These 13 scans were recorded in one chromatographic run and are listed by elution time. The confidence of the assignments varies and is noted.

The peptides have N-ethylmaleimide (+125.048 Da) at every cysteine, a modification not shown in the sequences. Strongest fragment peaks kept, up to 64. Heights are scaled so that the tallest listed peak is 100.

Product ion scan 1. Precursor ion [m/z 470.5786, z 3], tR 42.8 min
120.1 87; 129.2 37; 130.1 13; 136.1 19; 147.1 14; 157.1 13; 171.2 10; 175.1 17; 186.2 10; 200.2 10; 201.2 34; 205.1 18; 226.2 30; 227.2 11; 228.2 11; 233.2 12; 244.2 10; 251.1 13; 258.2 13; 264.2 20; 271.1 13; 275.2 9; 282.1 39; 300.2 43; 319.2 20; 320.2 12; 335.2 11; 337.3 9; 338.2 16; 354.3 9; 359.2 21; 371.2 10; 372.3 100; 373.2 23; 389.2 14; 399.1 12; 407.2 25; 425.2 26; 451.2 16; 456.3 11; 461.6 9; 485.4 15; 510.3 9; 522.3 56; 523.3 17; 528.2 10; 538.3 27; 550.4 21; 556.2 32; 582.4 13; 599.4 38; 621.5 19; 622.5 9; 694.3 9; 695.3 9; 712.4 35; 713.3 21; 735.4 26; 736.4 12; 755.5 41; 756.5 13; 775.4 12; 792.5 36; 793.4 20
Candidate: [Acetyl]-AHSSMVGVNLPQK
Confidence in the match: probable
Mods: acetylation on the N-terminus
Chemical formula: C60H100N18O19S
Monoisotopic mass: 1408.7133 Da
Measured neutral mass: 1408.714 Da
Peak assignments:
372.3  y3
300.2  y5(2+)
755.5  y7
599.4  y5
129.2  y1-H2O
712.4  b7
556.2  b5
538.3  b5-H2O
425.2  b4
407.2  b4-H2O
373.2  y3+i
713.3  b7+i
338.2  b3
485.4  y4
147.1  y1
582.4  y5-NH3
756.5  y7+i
258.2  y2-NH3
251.1  b2
275.2  y2
694.3  b7-H2O
354.3  y3-H2O

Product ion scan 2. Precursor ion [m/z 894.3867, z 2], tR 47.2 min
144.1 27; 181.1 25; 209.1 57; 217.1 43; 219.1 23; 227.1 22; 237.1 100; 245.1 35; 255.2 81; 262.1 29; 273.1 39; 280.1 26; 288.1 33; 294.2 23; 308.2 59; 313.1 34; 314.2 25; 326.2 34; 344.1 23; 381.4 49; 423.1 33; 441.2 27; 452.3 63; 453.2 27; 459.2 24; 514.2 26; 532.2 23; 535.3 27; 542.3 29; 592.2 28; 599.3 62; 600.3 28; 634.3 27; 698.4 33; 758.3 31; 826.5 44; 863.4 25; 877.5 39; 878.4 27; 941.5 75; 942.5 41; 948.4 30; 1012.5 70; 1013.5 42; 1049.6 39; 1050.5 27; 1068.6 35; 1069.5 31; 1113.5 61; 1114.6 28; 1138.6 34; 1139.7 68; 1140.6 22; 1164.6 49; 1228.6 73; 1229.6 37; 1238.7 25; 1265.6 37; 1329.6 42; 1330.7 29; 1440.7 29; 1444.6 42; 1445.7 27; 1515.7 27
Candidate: [Acetyl]-ETADTDTADQVM[Oxidation]ASFK
Confidence in the match: favoured
Measured neutral mass: 1786.759 Da
Peak assignments:
255.2  b2-H2O
941.5  y8
1228.6  y11
1012.5  y9
452.3  y4
599.3  y5
1113.5  y10
381.4  y3
826.5  y7
1444.6  y13
1013.5  y9+i
1329.6  y12
942.5  y8+i
273.1  b2
1229.6  y11+i
245.1  a2
326.2  b3-H2O
698.4  y6
758.3  b7-H2O or y14(2+)
1330.7  y12+i
542.3  b5-H2O
1114.6  y10+i
600.3  y5+i
441.2  b4-H2O
1515.7  y14
144.1  a1
1445.7  y13+i
453.2  y4+i
459.2  b4
344.1  b3
532.2  a5
294.2  y2

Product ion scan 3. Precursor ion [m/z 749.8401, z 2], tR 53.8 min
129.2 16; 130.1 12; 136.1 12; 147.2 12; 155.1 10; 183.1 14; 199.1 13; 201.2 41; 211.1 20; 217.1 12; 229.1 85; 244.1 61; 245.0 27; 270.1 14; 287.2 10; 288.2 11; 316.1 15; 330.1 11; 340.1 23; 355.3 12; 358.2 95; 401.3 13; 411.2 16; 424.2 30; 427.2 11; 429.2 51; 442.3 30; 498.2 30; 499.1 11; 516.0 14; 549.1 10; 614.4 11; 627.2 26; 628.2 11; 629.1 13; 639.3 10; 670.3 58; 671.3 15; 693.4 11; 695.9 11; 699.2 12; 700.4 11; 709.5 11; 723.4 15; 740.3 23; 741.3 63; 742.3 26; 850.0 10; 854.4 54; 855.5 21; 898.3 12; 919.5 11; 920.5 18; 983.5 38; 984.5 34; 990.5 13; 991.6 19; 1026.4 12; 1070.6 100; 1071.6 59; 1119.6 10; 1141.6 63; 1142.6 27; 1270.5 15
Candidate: [Acetyl]-ADEASELACPTPK
Confidence in the match: favoured
Measured neutral mass: 1497.666 Da
Peak assignments:
1070.6  y9
358.2  b3
229.1  b2
741.3  y6
1141.6  y10
244.1  y2
1071.6  y9+i
670.3  y5
854.4  y7
429.2  b4
201.2  a2
983.5  y8
498.2  b5-H2O
442.3  y4
424.2  y4-H2O
1142.6  y10+i
627.2  b6-H2O
742.3  y6+i
340.1  b3-H2O
740.3  b7-H2O
855.5  y7+i
211.1  b2-H2O
129.2  y1-H2O
411.2  b4-H2O
723.4  y6-H2O
1270.5  y11
671.3  y5+i
401.3  a4
147.2  y1
330.1  a3
693.4  y12(2+)
628.2  b6-H2O+i
499.1  b5-H2O+i

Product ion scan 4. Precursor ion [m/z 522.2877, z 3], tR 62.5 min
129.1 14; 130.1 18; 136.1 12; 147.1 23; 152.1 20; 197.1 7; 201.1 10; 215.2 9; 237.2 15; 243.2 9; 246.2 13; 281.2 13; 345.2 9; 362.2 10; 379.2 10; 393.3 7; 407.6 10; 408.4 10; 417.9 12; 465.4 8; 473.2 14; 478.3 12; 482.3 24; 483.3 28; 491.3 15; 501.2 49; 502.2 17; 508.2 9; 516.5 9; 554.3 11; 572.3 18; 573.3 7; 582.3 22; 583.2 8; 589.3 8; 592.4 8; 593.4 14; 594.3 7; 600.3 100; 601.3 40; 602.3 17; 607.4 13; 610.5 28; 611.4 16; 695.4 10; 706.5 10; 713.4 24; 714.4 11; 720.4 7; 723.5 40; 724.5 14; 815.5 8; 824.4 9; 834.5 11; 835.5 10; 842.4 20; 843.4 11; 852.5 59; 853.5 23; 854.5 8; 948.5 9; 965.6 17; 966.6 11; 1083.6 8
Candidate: [Acetyl]-HTGYVIELQHVVK
Confidence in the match: uncertain
Measured neutral mass: 1563.841 Da
Peak assignments:
600.3  b5
852.5  y7
501.2  b4
601.3  b5+i
723.5  y6
610.5  y5
483.3  y8(2+)
482.3  y4
713.4  b6
853.5  y7+i
147.1  y1
582.3  b5-H2O
842.4  b7
152.1  a1
130.1  y1-NH3
572.3  a5
502.2  b4+i
965.6  y8
129.1  y1-H2O
724.5  y6+i
473.2  a4
593.4  y5-NH3
246.2  y2
281.2  b2
478.3  b8(2+)
136.1  immonium Y
417.9  y7-H2O(2+)
966.6  y8+i
843.4  b7+i
714.4  b6+i
695.4  b6-H2O
362.2  y6(2+)
706.5  y6-NH3
824.4  b7-H2O
345.2  y3
516.5  parent-H2O(3+)
583.2  b5-H2O+i
1083.6  b9
594.3  y5-NH3+i

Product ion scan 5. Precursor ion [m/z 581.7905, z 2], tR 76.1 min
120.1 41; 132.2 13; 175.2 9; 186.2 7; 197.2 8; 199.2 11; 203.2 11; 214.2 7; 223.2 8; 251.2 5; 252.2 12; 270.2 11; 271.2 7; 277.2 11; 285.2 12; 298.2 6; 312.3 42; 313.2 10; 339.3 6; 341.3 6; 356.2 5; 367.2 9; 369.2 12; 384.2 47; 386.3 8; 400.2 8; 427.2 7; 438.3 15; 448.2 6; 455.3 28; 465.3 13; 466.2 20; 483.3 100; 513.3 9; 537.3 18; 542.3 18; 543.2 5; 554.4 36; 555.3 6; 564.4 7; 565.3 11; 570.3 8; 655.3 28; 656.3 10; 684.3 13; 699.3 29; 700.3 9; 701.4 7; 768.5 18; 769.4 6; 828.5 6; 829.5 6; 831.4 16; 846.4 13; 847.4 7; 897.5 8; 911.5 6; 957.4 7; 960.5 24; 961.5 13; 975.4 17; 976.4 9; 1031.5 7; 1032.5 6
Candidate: unidentified
Measured neutral mass: 1161.566 Da

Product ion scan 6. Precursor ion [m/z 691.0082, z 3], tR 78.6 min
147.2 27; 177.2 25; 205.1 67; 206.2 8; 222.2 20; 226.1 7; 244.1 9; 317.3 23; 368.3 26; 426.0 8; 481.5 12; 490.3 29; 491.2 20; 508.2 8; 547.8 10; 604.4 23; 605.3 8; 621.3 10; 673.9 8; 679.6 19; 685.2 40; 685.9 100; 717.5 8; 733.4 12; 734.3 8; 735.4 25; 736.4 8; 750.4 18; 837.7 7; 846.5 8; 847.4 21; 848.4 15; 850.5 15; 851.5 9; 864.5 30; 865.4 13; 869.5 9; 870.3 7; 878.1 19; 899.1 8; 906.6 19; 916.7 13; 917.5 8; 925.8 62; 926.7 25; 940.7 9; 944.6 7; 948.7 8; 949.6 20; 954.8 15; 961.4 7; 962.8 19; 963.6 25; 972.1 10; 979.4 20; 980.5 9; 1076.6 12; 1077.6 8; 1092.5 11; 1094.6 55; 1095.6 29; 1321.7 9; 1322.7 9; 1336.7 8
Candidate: none found
Measured neutral mass: 2070.003 Da

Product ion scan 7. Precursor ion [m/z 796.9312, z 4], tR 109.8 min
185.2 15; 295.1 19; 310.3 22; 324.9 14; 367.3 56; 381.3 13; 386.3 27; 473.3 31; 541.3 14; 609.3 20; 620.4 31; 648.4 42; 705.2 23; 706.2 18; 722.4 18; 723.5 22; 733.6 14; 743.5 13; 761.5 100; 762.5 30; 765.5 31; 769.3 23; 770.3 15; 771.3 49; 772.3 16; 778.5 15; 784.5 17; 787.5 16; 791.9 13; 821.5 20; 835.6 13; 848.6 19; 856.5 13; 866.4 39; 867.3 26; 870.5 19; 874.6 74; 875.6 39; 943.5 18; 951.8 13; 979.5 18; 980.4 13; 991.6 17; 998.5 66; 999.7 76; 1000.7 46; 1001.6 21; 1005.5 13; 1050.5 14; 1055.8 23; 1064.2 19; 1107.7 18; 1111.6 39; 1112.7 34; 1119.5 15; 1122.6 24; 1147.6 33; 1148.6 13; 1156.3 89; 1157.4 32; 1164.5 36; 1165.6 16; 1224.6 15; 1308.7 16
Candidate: [Acetyl]-AGLLHNILPSQSTDLHHSVGTELLSLVYK
Confidence in the match: outside chance
Measured neutral mass: 3183.696 Da
Peak assignments:
761.5  b7
1156.3  y21(2+)
874.6  b8
771.3  y21(3+)
648.4  b6
875.6  b8+i
762.5  b7+i
1122.6  y10
310.3  y2
723.5  y13(2+)
609.3  y5
870.5  b16(2+)
1064.2  y19(2+)
848.6  y15(2+)
1107.7  y20(2+)
722.4  y6
1308.7  y12
324.9  b6(2+)
835.6  y7
381.3  b7(2+)
743.5  b7-H2O
856.5  b8-H2O
791.9  y14(2+)

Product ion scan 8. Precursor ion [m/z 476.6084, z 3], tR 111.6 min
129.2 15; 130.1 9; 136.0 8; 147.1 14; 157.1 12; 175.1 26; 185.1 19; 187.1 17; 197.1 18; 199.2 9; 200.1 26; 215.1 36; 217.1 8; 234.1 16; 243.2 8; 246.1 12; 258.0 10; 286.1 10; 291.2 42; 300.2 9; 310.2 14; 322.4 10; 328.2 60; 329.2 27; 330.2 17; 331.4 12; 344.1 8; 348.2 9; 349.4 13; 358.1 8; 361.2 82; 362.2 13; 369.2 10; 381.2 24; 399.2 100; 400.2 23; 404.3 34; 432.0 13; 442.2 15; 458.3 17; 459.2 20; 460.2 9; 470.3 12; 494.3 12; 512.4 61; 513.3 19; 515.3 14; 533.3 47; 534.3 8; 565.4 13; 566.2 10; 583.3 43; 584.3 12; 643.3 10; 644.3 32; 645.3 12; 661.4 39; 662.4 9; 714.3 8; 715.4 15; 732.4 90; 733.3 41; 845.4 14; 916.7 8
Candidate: [Acetyl]-TALALAIAQELGSK
Confidence in the match: uncertain
Measured neutral mass: 1426.803 Da
Peak assignments:
399.2  b4
732.4  y7
512.4  b5
328.2  b3
533.3  y5
583.3  b6
291.2  y3
733.3  y7+i
661.4  y6
215.1  b2
404.3  y4
644.3  y6-NH3
381.2  b4-H2O
400.2  b4+i
459.2  y9(2+)
513.3  b5+i
197.1  b2-H2O
187.1  a2
234.1  y2
715.4  y7-NH3
515.3  y10(2+) or y5-H2O
845.4  y8
147.1  y1
310.2  b3-H2O
565.4  b6-H2O
645.3  y6-NH3+i
584.3  b6+i
494.3  b5-H2O
643.3  y6-H2O or y13(2+)
662.4  y6+i
300.2  a3
217.1  y2-NH3
916.7  y9
534.3  y5+i

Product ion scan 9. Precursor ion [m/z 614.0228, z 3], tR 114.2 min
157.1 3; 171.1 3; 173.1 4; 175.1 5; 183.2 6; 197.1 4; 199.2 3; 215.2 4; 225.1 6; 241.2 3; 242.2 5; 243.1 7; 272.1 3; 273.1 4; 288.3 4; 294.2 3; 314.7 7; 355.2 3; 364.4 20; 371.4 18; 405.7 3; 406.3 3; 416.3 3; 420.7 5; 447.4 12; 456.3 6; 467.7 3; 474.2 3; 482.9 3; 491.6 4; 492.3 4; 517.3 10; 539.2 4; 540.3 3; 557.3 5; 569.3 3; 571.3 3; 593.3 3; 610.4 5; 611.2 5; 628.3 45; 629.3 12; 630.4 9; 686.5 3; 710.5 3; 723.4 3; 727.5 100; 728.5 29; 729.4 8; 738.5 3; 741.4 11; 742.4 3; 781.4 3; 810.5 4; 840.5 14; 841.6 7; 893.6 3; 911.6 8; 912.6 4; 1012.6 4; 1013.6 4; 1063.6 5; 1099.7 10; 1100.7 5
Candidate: [Acetyl]-LSLSNAISTALPLTQLR
Confidence in the match: probable
Mods: acetylation on the N-terminus
Chemical formula: C81H142N22O26
Monoisotopic mass: 1839.0466 Da
Source protein: Cytoplasmic dynein 1 heavy chain 1 (DYNC1H1, Q14204)
Measured neutral mass: 1839.047 Da
Peak assignments:
727.5  y6
628.3  b6
728.5  y6+i
364.4  y6(2+)
371.4  b7(2+)
840.5  y7
629.3  b6+i
447.4  y8-H2O(2+)
741.4  b7
1099.7  y10
517.3  y4
630.4  y5
911.6  y8
243.1  b2
841.6  y7+i
225.1  b2-H2O
175.1  y1
610.4  b6-H2O
1100.7  y10+i
912.6  y8+i
810.5  b8-H2O
1012.6  y9
288.3  y2
215.2  a2
893.6  y8-H2O
742.4  b7+i
416.3  y3
723.4  b7-H2O
157.1  y1-H2O

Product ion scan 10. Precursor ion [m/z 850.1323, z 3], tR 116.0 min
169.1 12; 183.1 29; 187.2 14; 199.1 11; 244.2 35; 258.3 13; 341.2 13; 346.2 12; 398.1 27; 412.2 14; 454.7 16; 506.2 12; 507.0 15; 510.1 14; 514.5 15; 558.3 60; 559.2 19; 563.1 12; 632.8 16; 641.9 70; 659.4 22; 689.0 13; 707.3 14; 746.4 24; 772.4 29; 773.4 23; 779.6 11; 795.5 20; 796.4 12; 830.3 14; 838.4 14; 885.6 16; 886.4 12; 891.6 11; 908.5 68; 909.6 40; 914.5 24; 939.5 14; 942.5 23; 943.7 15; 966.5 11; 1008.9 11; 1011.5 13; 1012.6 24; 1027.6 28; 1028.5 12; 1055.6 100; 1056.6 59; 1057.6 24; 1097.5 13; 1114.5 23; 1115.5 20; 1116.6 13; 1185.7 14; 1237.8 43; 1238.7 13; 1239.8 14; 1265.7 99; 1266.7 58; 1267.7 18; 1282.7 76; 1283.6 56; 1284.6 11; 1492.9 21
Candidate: no reliable match
Measured neutral mass: 2547.375 Da

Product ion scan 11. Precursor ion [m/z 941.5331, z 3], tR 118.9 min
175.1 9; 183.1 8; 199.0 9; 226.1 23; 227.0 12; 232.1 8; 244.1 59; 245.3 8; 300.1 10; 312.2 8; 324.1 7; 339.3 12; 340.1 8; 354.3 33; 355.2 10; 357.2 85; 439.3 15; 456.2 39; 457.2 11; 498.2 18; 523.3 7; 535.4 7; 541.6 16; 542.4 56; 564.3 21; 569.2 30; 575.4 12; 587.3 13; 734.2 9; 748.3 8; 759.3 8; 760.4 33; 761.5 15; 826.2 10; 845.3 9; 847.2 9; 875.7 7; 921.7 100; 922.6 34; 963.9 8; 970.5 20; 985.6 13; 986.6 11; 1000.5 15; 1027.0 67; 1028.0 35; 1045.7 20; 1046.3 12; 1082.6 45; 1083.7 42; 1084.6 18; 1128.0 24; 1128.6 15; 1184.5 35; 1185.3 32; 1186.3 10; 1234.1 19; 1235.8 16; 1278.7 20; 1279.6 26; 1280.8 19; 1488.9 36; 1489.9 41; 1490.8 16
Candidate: [Acetyl]-SNLVISDPIPGAKPLPVPPELAPFVGR
Confidence in the match: probable
Mods: acetylation on the N-terminus
Chemical formula: C132H212N32O36
Monoisotopic mass: 2821.5742 Da
Measured neutral mass: 2821.577 Da
Peak assignments:
921.7  y18(2+)
357.2  b3
1027.0  y20(2+)
244.1  b2
1082.6  y10
1489.9  y14+i
456.2  b4
1488.9  y14
1184.5  y23(2+)
569.2  b5
1128.0  y22(2+)
226.1  b2-H2O
1278.7  y12
1234.1  y24(2+)
439.3  b4-NH3
985.6  y9
339.3  b3-H2O
575.4  y5
457.2  b4+i
175.1  y1
232.1  y2
759.3  y7
324.1  y6(2+)

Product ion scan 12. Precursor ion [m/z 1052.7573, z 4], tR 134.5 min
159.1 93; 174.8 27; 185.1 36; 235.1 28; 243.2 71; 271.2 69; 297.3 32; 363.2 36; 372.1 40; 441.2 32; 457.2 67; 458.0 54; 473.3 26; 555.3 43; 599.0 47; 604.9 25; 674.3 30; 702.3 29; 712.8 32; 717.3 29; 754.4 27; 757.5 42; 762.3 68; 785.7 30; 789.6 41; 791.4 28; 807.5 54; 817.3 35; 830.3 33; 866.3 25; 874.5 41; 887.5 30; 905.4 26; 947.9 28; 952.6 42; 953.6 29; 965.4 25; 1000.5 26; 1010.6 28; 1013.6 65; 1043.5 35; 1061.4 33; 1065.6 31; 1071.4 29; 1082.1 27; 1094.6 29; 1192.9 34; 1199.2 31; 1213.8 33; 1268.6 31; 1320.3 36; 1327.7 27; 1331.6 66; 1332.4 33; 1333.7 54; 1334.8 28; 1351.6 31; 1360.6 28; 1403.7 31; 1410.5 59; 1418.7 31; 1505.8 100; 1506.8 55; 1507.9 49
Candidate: [Acetyl]-DIWFGTPEGEFVSM[Oxidation]GVISDGNSYGVPDDLLYSFPVVIK
Confidence in the match: uncertain
Measured neutral mass: 4207.000 Da
Peak assignments:
1505.8  y13
159.1  immonium W
243.2  a2
271.2  b2
762.3  b6
457.2  b3
1013.6  y18(2+)
1506.8  y13+i
555.3  y5
952.6  y8
789.6  y7
1192.9  b22(2+)
1065.6  y9
1351.6  y25(2+)
953.6  y8+i
702.3  y6
754.4  b13(2+)

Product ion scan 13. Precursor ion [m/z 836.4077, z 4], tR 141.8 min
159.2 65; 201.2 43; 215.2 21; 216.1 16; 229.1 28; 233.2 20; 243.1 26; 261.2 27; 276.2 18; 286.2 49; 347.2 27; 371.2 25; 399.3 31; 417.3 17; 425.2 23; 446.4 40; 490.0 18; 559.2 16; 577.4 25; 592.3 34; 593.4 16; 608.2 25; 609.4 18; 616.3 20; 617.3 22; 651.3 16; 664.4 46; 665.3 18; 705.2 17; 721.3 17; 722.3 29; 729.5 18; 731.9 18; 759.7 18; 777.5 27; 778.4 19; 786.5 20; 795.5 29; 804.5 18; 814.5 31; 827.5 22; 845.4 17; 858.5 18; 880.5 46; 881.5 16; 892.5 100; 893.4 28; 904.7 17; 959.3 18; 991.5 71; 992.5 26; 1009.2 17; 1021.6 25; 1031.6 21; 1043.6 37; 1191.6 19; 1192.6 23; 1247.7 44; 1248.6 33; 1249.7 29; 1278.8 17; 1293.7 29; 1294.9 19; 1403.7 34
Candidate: [Acetyl]-AFM[Oxidation]EALQAGADISMIGQFGVGFYSAYLVAEK
Confidence in the match: outside chance
Other candidates: [Acetyl]-AFMEALQAGADISM[Oxidation]IGQFGVGFYSAYLVAEK - outside chance
Measured neutral mass: 3341.602 Da
Peak assignments, taking the likeliest candidate:
892.5  a8
880.5  y8
1247.7  y11
446.4  y4
1043.6  y9
1403.7  y13
1248.6  y11+i
795.5  b15-H2O(2+)
347.2  y3
261.2  b2
243.1  b2-H2O
608.2  b5
233.2  a2
804.5  b15(2+)
276.2  y2
721.3  b6
881.5  y8+i

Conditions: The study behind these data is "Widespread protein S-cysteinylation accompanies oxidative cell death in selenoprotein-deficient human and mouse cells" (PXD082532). The study covers Homo sapiens and Mus musculus. Proteins were cut into peptides with trypsin. How were the spectra acquired? On Orbitrap Fusion Lumos, using HCD. Fragment m/z values are accurate only to about 0.5.